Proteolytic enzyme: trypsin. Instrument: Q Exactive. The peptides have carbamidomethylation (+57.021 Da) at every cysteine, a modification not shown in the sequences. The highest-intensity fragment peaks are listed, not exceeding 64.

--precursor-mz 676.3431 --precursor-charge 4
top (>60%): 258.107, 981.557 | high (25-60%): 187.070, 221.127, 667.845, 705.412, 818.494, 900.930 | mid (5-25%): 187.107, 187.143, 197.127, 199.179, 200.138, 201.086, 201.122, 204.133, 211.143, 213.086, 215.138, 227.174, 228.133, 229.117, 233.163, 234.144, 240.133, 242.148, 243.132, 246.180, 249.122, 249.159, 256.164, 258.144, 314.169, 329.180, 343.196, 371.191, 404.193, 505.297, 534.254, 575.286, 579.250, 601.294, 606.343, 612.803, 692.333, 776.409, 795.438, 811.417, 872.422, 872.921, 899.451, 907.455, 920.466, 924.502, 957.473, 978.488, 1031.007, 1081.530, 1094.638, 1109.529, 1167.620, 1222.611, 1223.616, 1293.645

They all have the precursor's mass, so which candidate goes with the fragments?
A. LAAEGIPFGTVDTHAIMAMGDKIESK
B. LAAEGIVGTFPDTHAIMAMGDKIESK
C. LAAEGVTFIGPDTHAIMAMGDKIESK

C: LAAEGVTFIGPDTHAIMAMGDKIESK. b and y ion matches: 8 for A, 9 for B and 13 for C.

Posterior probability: 99%
Ions assigned:
* 900.930 = y17^2
* 957.473 = y18^2
* 234.144 = y2
* 1109.529 = y10
* 872.921 = y16^2 M+1
* 256.164 = b3
* 1081.530 = y20^2
* 1031.007 = y19^2
* 872.422 = y16^2
* 978.488 = y9
* 776.409 = y7
* 1293.645 = y12
* 907.455 = y8
* 1223.616 = y11 M+1
* 1222.611 = y11
Likely also present: DAAIYLVTSLASK (2+), giving b2 187.070, b3 258.107, b4 371.191, y5 505.297, b5 534.254, y6 606.343, y7 705.412, y8 818.494, y9 981.557, y10 1094.638